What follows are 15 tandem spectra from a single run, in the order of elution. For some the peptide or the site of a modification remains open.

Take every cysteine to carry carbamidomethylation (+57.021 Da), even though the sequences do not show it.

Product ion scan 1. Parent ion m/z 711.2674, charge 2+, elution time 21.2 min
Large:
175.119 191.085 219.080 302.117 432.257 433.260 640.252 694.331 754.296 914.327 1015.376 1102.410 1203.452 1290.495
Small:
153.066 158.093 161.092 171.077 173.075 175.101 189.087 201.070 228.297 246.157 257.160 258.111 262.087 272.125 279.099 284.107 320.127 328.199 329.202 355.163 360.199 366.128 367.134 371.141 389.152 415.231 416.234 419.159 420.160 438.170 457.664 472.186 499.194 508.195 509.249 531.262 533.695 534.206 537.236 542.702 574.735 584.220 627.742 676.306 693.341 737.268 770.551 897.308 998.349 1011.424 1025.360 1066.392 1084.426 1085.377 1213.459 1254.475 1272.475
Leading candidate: unknown
Precursor neutral mass: 1420.520 Da

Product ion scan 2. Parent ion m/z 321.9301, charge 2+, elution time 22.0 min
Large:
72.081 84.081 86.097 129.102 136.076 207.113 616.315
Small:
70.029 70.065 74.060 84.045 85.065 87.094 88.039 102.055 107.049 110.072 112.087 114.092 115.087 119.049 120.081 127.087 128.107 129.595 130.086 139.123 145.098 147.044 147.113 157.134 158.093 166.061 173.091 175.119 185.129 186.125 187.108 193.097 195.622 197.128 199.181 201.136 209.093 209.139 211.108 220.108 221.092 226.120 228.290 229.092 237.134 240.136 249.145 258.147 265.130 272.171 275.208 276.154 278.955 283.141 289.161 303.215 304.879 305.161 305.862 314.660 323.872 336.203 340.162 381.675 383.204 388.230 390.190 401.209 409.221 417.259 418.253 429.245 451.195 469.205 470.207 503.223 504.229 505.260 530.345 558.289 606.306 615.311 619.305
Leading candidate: not identified
Precursor neutral mass: 641.846 Da

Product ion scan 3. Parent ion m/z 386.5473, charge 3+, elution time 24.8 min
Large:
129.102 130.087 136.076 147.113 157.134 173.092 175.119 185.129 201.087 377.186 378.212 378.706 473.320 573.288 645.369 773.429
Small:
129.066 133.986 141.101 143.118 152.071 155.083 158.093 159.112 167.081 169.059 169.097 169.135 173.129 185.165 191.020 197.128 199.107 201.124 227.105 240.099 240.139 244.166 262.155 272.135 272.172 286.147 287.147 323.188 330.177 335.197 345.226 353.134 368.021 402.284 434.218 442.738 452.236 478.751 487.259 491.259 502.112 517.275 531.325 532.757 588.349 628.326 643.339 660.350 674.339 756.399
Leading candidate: AIAEQGDAVRK
Est. probability: 98%
Monoisotopic mass: 1156.6200 Da
Share of listed intensity explained: 54%
Backbone bonds with an ion: 7 of 10
Precursor neutral mass: 1156.620 Da
Matched peaks: 157.134 -> a2; 129.102 -> y1-H2O; 645.369 -> y6; 147.113 -> y1; 173.092 -> internal AE-CO; 378.706 -> y7-NH3^2+; 773.429 -> y7; 185.129 -> b2; 130.087 -> y1-NH3; 201.087 -> internal AE; 473.320 -> y4; 378.212 -> y7-H2O^2+; 442.738 -> y8-H2O^2+; 756.399 -> y7-NH3; 487.259 -> y9^2+; 323.188 -> y6^2+; 588.349 -> y5; 402.284 -> y3

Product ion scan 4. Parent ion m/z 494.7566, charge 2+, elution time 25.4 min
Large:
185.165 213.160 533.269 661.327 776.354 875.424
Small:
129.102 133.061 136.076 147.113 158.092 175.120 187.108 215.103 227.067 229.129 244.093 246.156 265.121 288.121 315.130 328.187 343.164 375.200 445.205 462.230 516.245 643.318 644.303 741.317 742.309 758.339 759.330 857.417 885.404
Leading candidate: IVDQASEAR
Est. probability: 99%
Monoisotopic mass: 987.4985 Da
Share of listed intensity explained: 96%
Backbone bonds with an ion: 8 of 8
From protein: Glucosidase 2 subunit beta (101746261, L8B6C5)
Precursor neutral mass: 987.499 Da
Matched peaks: 776.354 -> y7; 185.165 -> a2; 661.327 -> y6; 533.269 -> y5; 875.424 -> y8; 213.160 -> b2; 246.156 -> y2; 462.230 -> y4; 644.303 -> y6-NH3; 175.120 -> y1; 759.330 -> y7-NH3; 244.093 -> internal DQ; 328.187 -> b3; 758.339 -> y7-H2O; 315.130 -> internal DQA; 375.200 -> y3; 229.129 -> y2-NH3; 643.318 -> y6-H2O; 215.103 -> internal VD; 187.108 -> internal VD-CO; 343.164 -> internal VDQ; 158.092 -> y1-NH3; 445.205 -> y4-NH3; 857.417 -> y8-H2O; 516.245 -> y5-NH3; 288.121 -> internal ASE

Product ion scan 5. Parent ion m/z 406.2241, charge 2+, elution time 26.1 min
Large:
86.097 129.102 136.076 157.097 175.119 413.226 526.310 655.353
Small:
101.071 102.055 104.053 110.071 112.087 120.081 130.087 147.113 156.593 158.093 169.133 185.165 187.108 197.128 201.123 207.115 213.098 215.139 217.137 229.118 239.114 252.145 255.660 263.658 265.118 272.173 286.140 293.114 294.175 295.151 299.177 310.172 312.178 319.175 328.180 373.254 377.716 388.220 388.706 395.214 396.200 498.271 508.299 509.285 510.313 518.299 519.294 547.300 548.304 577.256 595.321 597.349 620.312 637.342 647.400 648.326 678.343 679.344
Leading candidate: GVELTHR
Est. probability: 95%
Monoisotopic mass: 810.4348 Da
Share of listed intensity explained: 72%
Backbone bonds with an ion: 6 of 6
From protein: Luciferin 4-monooxygenase (101747041, A0A8R1WI92)
Precursor neutral mass: 810.434 Da
Matched peaks: 129.102 -> a2; 655.353 -> y5; 157.097 -> b2; 526.310 -> y4; 175.119 -> y1; 413.226 -> y3; 86.097 -> immonium L/I; 102.055 -> immonium E; 312.178 -> y2; 110.071 -> immonium H; 286.140 -> b3; 215.139 -> internal LT; 295.151 -> y2-NH3; 396.200 -> y3-NH3; 197.128 -> internal LT-H2O; 112.087 -> immonium R-NH3; 239.114 -> internal TH; 229.118 -> internal VE; 328.180 -> y5^2+; 377.716 -> y6^2+; 509.285 -> y4-NH3; 201.123 -> internal VE-CO; 158.093 -> y1-NH3; 263.658 -> y4^2+; 508.299 -> y4-H2O; 395.214 -> y3-H2O

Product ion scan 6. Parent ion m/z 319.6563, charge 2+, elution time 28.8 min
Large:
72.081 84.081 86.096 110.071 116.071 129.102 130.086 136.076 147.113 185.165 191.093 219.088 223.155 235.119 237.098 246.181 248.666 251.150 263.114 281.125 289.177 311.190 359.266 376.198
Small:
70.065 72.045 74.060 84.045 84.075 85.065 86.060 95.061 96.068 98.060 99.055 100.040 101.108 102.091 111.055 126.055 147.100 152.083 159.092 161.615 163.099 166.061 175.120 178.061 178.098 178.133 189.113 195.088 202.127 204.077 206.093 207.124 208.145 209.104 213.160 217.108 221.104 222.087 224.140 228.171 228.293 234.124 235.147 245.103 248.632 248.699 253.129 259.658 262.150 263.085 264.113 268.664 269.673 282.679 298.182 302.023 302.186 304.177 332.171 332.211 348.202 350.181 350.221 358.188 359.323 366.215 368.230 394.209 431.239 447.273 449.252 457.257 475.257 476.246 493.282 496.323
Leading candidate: none found
Precursor neutral mass: 637.298 Da

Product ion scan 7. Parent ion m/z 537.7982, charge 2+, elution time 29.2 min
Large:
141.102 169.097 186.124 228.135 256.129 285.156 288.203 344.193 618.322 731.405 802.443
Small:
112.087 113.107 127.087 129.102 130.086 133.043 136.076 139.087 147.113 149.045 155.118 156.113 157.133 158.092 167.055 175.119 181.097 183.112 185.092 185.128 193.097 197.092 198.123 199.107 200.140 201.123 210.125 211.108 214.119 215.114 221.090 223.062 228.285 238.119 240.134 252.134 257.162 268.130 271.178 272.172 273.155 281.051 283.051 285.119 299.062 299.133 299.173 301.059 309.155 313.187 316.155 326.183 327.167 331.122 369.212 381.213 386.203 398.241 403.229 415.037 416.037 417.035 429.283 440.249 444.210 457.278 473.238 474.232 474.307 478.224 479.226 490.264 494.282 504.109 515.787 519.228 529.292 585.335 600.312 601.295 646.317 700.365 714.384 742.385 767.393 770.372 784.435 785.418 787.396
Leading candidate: unassigned
Precursor neutral mass: 1073.582 Da

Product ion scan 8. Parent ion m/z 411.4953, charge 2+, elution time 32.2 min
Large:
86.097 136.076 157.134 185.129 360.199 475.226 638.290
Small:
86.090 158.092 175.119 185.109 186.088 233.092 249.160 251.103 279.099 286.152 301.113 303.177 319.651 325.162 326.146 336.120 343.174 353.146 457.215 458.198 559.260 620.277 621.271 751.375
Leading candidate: not identified
Precursor neutral mass: 820.976 Da

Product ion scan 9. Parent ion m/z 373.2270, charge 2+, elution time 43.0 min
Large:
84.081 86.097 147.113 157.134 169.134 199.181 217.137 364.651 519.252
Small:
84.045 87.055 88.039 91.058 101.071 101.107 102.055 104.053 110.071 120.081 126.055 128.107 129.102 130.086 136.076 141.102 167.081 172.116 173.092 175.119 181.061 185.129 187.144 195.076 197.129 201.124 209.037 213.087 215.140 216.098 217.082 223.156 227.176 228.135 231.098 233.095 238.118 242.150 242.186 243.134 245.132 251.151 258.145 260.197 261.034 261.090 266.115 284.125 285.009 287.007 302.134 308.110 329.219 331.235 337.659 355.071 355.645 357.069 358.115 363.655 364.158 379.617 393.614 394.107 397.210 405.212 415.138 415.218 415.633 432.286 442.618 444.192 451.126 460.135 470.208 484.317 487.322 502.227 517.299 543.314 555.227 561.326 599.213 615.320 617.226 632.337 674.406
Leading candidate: ALETALK
Est. probability: 95%
Monoisotopic mass: 744.4382 Da
Share of listed intensity explained: 46%
Backbone bonds with an ion: 6 of 6
From protein: Kinesin-like protein (100144600, A1E129)
Precursor neutral mass: 744.439 Da
Matched peaks: 86.097 -> immonium L/I; 157.134 -> a2; 84.081 -> immonium K-NH3; 147.113 -> y1; 129.102 -> y1-H2O; 561.326 -> y5; 260.197 -> y2; 130.086 -> y1-NH3; 185.129 -> b2; 302.134 -> internal ETA; 432.286 -> y4; 102.055 -> immonium E; 284.125 -> internal ETA-H2O; 84.045 -> immonium E-H2O; 543.314 -> y5-H2O; 331.235 -> y3; 674.406 -> y6; 101.107 -> immonium K; 242.186 -> y2-H2O; 415.218 -> b4; 397.210 -> b4-H2O

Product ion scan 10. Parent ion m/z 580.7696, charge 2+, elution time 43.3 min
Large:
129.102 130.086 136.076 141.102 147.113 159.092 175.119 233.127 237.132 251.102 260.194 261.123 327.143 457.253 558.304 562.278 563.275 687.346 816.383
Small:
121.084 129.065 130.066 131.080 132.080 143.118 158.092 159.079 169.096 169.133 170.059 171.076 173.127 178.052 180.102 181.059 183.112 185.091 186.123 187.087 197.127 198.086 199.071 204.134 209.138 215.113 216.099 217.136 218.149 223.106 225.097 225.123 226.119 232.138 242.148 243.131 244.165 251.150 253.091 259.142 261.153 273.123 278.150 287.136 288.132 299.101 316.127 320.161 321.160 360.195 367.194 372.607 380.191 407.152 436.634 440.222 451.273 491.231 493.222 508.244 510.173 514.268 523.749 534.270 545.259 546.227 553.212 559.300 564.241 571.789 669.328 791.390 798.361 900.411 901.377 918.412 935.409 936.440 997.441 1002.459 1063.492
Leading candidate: GTWEETPGAGR
Est. probability: 99%
Monoisotopic mass: 1159.5258 Da
Share of listed intensity explained: 32%
Backbone bonds with an ion: 8 of 10
From protein: TOG domain-containing protein (101738436, A0A8R1WG63)
Precursor neutral mass: 1159.525 Da
Matched peaks: 159.092 -> immonium W; 175.119 -> y1; 457.253 -> y5; 816.383 -> y8; 687.346 -> y7; 558.304 -> y6; 327.143 -> b3-H2O; 798.361 -> y8-H2O; 158.092 -> y1-NH3; 232.138 -> y2; 1002.459 -> y9; 440.222 -> y5-NH3; 159.079 -> b2; 669.328 -> y7-H2O; 226.119 -> internal PGA; 493.222 -> y9-NH3^2+; 360.195 -> y4; 131.080 -> a2; 215.113 -> y2-NH3

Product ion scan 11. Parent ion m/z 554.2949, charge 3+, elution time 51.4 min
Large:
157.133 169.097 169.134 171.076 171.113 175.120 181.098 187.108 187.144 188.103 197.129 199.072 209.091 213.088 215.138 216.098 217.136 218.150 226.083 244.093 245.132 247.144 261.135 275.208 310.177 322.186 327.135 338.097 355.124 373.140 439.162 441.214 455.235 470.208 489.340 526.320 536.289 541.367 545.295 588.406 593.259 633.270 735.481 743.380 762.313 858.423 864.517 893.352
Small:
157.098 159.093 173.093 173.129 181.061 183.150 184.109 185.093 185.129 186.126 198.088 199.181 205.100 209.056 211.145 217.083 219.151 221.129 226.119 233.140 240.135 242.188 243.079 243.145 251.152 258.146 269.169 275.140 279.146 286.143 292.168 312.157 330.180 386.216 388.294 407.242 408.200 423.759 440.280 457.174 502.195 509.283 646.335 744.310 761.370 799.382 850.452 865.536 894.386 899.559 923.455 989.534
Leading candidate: none found
Precursor neutral mass: 1659.863 Da

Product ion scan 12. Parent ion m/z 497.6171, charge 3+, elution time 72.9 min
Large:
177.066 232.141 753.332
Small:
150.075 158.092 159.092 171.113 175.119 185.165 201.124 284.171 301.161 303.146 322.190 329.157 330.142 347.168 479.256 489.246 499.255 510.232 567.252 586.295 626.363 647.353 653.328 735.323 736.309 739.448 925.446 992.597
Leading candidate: no reliable match
Precursor neutral mass: 1489.829 Da

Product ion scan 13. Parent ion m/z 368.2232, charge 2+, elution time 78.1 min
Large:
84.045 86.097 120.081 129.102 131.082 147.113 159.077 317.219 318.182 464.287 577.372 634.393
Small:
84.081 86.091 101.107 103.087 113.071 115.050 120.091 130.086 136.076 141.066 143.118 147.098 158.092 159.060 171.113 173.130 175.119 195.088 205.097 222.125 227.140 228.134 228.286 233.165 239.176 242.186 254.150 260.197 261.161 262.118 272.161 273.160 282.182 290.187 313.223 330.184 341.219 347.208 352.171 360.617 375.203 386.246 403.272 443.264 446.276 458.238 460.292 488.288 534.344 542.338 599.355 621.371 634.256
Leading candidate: TGLFGLK
Est. probability: 95%
Monoisotopic mass: 734.4327 Da
Share of listed intensity explained: 84%
Backbone bonds with an ion: 6 of 6
Precursor neutral mass: 734.432 Da
Matched peaks: 86.097 -> immonium L/I; 634.393 -> y6; 464.287 -> y4; 317.219 -> y3; 147.113 -> y1; 159.077 -> b2; 131.082 -> a2; 577.372 -> y5; 129.102 -> y1-H2O; 318.182 -> internal GLF; 120.081 -> immonium F; 375.203 -> internal GLFG; 260.197 -> y2; 130.086 -> y1-NH3; 143.118 -> internal GL-CO; 84.081 -> immonium K-NH3; 233.165 -> internal LF-CO; 205.097 -> internal FG; 272.161 -> b3; 171.113 -> internal GL; 261.161 -> internal LF; 254.150 -> b3-H2O; 141.066 -> b2-H2O; 242.186 -> y2-H2O; 458.238 -> b5-H2O; 101.107 -> immonium K; 446.276 -> y4-H2O

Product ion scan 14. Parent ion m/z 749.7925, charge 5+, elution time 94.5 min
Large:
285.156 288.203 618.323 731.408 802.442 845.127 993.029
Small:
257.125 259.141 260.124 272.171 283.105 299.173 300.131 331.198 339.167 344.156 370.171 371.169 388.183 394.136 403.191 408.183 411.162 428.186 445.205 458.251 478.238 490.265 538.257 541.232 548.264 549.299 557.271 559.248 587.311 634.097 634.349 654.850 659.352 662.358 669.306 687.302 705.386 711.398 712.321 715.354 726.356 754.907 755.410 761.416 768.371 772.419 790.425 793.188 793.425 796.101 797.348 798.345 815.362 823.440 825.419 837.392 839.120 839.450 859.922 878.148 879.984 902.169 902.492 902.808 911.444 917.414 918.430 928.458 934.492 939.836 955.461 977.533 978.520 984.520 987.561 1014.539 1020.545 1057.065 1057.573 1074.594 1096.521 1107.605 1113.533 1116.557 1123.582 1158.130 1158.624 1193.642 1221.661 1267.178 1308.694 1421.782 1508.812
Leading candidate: no reliable match
Precursor neutral mass: 3743.926 Da

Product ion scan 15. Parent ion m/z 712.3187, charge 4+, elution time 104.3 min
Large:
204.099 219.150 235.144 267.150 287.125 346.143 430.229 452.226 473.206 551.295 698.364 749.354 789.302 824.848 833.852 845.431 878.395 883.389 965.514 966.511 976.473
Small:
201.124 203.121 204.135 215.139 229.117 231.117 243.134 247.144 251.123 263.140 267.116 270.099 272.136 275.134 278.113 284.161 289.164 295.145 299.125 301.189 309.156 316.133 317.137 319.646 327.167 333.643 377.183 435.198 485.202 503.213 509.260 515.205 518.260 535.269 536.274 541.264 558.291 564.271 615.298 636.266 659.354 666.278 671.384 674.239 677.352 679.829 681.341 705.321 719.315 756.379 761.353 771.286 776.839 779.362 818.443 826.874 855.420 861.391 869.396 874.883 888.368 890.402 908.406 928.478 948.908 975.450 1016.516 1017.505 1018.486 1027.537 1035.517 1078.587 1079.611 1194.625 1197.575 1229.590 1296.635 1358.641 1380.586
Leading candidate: no peptide assigned
Precursor neutral mass: 2845.246 Da

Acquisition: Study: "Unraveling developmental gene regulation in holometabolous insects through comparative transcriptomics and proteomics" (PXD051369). The sample material stems from Bombyx mori. Experimental condition: material: whole animal; time: egg, freshly laid (white); stage: egg. The digest was prepared with trypsin. Fragmentation was carried out by HCD, with Orbitrap Exploris 480 as the instrument.